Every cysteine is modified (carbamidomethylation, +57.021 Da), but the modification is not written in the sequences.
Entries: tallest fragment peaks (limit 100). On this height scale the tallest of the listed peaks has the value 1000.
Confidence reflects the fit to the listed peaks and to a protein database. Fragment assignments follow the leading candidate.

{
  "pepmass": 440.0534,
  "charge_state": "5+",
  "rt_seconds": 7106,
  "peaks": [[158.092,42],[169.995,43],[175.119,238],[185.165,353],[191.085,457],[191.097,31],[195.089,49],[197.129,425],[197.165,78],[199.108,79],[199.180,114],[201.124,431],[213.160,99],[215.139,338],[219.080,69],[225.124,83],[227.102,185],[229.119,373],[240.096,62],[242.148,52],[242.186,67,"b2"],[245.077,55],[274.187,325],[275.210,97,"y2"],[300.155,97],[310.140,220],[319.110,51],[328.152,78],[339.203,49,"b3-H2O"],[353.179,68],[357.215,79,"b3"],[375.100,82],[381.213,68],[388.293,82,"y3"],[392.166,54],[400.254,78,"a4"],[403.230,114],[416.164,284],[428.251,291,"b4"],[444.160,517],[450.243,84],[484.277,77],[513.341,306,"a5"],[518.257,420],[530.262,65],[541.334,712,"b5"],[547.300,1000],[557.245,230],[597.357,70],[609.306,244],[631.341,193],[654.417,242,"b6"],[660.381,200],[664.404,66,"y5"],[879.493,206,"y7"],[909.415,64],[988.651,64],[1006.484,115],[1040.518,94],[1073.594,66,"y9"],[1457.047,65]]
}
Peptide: KLDALLVELQGHSQFEIKK - 0.99
Formula: C100H166N26O29 | Calculated monoisotopic mass: 2195.2314 Da | Error: -0.4 ppm | Stretches of unproven order: K1-L2, V7-Q10, G11-H12, S13-Q14, F15-E16
Probable co-eluting peptide: LEPETLLDEVR [z=3] - y1 175.119, y2 274.187, y3 403.230, y4 518.257, y5 631.341, b9 1040.518

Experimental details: The sample: organism: Helicobacter pylori. enzyme=trypsin.